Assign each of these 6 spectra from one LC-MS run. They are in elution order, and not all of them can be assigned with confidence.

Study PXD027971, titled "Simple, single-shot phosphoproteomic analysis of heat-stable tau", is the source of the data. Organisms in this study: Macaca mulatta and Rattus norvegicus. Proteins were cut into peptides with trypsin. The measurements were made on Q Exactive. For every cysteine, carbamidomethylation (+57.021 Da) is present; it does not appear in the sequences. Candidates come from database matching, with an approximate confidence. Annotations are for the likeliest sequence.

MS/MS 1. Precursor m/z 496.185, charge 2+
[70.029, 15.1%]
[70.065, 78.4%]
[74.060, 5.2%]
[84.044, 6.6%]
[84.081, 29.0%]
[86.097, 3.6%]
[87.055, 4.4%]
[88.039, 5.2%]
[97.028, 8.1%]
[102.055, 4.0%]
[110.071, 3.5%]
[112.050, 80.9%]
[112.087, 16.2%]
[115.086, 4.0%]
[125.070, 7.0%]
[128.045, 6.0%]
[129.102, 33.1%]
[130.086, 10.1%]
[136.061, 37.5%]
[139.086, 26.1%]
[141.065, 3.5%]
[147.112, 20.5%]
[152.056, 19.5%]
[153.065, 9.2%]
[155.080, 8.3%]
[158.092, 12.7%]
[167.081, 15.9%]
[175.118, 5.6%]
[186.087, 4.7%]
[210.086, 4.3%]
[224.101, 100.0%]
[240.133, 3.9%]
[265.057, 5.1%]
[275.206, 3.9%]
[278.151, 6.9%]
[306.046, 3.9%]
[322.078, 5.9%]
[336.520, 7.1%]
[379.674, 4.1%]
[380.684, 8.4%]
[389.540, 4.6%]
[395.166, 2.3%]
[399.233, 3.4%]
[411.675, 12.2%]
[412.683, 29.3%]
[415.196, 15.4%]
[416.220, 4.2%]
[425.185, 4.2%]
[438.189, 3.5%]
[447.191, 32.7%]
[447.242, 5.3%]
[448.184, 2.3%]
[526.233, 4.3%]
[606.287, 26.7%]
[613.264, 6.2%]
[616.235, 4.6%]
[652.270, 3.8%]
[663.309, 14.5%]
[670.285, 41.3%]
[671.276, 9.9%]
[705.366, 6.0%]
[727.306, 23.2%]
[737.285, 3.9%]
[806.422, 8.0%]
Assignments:
y1 +K	147.112
y2 +M	278.151
y3 +M[Oxidation]	425.185
y4 +T	526.233
y5 +S	613.264
y6 +G	670.285
y7 +G	727.306
y8 2+ +P	412.683
b2 +S[Phospho]P	265.057
b3 +G	322.078
y1-H2O	129.102
y1-NH3	130.086
y6-CH4SO	606.287
y6-H2O	652.270
y7-CH4SO	663.309
y8-CH4SO 2+	380.684
b2-H3PO4	167.081
b3-H3PO4	224.101
b7-H3PO4	616.235
parent-H3PO4 2+	447.191
internal PG	155.080
imm P	70.065
imm T	74.060
imm K-NH3	84.081
What it could be: {"S[Phospho]PGGSTM[Oxidation]MK": "very strong"}
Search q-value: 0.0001

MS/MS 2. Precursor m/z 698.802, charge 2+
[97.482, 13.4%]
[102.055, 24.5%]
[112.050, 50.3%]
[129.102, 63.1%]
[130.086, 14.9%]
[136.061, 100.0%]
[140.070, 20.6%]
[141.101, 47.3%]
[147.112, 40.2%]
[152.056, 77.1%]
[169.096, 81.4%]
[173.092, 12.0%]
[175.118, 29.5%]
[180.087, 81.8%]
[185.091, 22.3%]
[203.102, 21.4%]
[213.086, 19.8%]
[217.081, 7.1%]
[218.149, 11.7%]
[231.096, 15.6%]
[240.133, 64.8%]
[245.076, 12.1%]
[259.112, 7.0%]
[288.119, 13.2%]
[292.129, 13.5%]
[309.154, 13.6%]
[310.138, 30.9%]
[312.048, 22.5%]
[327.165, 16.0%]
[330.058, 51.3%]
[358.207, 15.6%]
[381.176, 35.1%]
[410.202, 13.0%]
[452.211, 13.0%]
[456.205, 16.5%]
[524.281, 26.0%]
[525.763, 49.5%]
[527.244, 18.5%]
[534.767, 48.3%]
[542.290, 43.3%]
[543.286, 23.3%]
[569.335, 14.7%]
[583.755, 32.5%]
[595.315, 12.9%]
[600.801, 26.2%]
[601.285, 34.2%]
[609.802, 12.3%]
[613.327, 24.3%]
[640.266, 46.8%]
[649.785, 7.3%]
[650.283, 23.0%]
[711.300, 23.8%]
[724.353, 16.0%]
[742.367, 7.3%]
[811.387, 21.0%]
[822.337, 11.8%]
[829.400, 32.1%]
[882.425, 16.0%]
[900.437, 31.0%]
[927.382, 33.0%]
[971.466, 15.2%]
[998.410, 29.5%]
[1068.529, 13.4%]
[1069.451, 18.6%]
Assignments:
y1 +K	147.112
y2 +A	218.149
y6	640.266
y7 +A	711.300
y9 +SE	927.382
y10 +A	998.410
y11 +A	1069.451
y12 2+ +P	583.755
b2 +ET	231.096
y1-H2O	129.102
y1-NH3	130.086
y4-H3PO4	358.207
y6-H3PO4	542.290
y7-H3PO4	613.327
y8-H3PO4	742.367
y8-H2O	822.337
y9-H3PO4	829.400
y10-H3PO4	900.437
y11-H3PO4	971.466
y12-H3PO4	1068.529
y12-H3PO4 2+	534.767
b2-H2O	213.086
b3-H2O	310.138
b4-H2O	381.176
b5-H2O	452.211
a1	102.055
a2	203.102
internal PAA	240.133
internal ASE	288.119
internal PAAS	327.165
internal PAASE	456.205
internal PAASEA	527.244
What it could be: {"ETPAASEAPSS[Phospho]AAK": "strong", "ETPAASEAPS[Phospho]SAAK": "very weak"}
Positional isomers that this scan does not fully resolve.

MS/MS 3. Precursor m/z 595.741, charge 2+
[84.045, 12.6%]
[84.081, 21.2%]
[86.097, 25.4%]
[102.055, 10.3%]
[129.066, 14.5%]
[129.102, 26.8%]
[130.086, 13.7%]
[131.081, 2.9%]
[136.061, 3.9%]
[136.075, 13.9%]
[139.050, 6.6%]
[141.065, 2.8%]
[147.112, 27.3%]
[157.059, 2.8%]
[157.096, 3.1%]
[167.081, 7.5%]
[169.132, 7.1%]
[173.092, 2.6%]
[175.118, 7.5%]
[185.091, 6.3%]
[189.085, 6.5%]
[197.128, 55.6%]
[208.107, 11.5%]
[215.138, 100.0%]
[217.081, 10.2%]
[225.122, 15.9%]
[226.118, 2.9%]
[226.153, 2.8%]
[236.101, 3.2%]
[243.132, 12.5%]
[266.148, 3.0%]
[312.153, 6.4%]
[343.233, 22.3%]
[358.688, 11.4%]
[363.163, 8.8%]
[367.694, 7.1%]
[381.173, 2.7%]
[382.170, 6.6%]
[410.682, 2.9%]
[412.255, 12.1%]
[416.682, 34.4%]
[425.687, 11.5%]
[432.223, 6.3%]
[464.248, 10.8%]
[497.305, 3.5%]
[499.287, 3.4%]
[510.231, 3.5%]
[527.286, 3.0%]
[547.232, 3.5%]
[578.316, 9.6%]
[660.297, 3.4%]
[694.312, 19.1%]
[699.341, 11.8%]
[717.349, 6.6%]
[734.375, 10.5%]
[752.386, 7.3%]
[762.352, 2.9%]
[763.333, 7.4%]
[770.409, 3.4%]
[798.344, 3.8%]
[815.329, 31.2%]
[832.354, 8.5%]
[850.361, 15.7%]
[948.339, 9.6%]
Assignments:
y1 +K	147.112
y3 +PV	343.233
y4 +S[Phospho]	510.231
y6 +PS	694.312
y8 +SS[Phospho]	948.339
b2 +EI	243.132
y1-H2O	129.102
y1-NH3	130.086
y4-H3PO4	412.255
y5-H3PO4	499.287
y7-H3PO4	763.333
y7-H3PO4 2+	382.170
y8-H3PO4	850.361
y8-H3PO4 2+	425.687
b2-H2O	225.122
b3-H2O	312.153
a1	102.055
a2	215.138
internal PS-CO	157.096
internal PS-H2O	167.081
internal PV-CO	169.132
internal PS	185.091
internal PV	197.128
imm E-H2O	84.045
imm K-NH3	84.081
imm L/I	86.097
What it could be: {"EISS[Phospho]PSS[Phospho]PVK": "very strong"}

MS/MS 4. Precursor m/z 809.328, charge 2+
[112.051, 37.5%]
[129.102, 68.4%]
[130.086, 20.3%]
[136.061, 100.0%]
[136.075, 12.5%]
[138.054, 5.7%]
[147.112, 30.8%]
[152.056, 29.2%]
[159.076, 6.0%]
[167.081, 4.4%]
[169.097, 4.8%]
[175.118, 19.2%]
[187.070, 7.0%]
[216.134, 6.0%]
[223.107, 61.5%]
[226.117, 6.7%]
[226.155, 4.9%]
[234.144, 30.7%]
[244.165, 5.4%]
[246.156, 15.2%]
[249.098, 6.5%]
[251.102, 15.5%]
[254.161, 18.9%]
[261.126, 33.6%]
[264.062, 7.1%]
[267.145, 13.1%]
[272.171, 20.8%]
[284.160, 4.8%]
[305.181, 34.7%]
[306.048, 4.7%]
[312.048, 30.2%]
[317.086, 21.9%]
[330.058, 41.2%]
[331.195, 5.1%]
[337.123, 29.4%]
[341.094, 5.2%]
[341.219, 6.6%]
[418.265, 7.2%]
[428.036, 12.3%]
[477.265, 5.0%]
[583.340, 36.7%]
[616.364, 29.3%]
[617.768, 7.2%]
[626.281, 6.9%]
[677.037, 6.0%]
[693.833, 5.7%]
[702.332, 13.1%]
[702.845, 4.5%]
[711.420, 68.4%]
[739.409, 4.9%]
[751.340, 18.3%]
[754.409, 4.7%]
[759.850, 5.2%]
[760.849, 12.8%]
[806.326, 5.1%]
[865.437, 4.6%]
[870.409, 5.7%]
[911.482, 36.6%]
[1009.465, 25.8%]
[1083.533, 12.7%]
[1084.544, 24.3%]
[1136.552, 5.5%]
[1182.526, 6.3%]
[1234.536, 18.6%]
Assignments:
y1 +K	147.112
y2 +S	234.144
y3 +A	305.181
y4 +L	418.265
y6 +PT	616.364
b2 +SY	251.102
y1-H2O	129.102
y1-NH3	130.086
y2-H2O	216.134
y11-H3PO4	1182.526
a2	223.107
imm Y	136.075
What it could be: {"SYSS[Phospho]KDS[Phospho]SPTLASK": "very weak", "SYSSKDS[Phospho]S[Phospho]PTLASK": "very weak", "SYSS[Phospho]KDSS[Phospho]PTLASK": "very weak", "SYS[Phospho]SKDS[Phospho]SPTLASK": "very weak"}
Positional isomers that this scan does not fully resolve.

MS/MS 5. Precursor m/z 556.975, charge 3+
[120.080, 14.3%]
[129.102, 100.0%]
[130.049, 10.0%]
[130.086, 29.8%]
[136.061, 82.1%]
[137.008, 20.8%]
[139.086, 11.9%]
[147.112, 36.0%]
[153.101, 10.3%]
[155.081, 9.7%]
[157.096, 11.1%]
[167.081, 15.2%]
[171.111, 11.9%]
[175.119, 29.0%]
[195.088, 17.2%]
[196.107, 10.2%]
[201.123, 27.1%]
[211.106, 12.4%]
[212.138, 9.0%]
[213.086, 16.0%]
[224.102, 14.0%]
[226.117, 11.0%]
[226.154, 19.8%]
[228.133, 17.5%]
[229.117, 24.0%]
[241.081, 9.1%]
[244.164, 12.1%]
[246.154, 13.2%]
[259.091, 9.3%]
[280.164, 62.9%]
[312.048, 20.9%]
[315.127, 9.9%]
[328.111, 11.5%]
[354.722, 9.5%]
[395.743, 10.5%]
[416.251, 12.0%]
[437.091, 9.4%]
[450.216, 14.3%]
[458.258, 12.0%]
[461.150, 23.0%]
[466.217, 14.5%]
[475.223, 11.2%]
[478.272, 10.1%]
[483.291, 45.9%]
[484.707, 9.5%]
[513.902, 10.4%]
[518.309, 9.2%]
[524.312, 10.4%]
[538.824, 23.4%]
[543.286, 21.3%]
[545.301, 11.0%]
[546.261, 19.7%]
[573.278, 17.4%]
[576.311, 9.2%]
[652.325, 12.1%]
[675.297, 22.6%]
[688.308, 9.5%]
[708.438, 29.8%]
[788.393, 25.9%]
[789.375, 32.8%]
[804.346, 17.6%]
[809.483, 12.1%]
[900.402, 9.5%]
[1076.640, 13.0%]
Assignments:
y1 +K	147.112
y5	483.291
y7 +PK	708.438
y7 2+	354.722
y8 +T	809.483
y11 +PAV	1076.640
y11 2+	538.824
y1-H2O	129.102
y1-NH3	130.086
y2-NH3	201.123
b2-H3PO4	167.081
b3-H3PO4	280.164
parent-H3PO4 3+	524.312
What it could be: {"S[Phospho]PLSKPAVTPKPPAAK": "strong"}
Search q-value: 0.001

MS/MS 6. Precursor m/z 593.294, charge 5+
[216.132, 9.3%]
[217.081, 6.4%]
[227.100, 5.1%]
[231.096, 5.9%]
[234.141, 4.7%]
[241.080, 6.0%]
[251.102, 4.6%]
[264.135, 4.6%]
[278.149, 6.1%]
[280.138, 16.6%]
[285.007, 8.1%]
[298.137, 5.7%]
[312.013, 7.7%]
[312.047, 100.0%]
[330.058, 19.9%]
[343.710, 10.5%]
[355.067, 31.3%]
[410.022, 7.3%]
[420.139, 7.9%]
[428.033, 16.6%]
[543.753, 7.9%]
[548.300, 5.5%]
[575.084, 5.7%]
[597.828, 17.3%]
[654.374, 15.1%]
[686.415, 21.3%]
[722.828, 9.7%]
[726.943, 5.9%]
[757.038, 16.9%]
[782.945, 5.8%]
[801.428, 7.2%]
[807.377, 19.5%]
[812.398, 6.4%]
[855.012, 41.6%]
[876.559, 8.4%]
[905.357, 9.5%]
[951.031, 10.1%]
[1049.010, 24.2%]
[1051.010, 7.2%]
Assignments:
y2 +SK	234.141
y6	686.415
y6 2+	343.710
y7 +D	801.428
b2 +SK	216.132
b10 2+	548.300
b11 2+ +V	597.828
b12 2+ +L	654.374
b15 2+ +LSG	782.945
y14-H3PO4 2+	722.828
What it could be: {"SKKPARPNSEVLLSGS[Phospho]EDADDPNKLSK": "weak", "SKKPARPNSEVLLS[Phospho]GSEDADDPNKLSK": "very weak"}
Positional isomers that this scan does not fully resolve.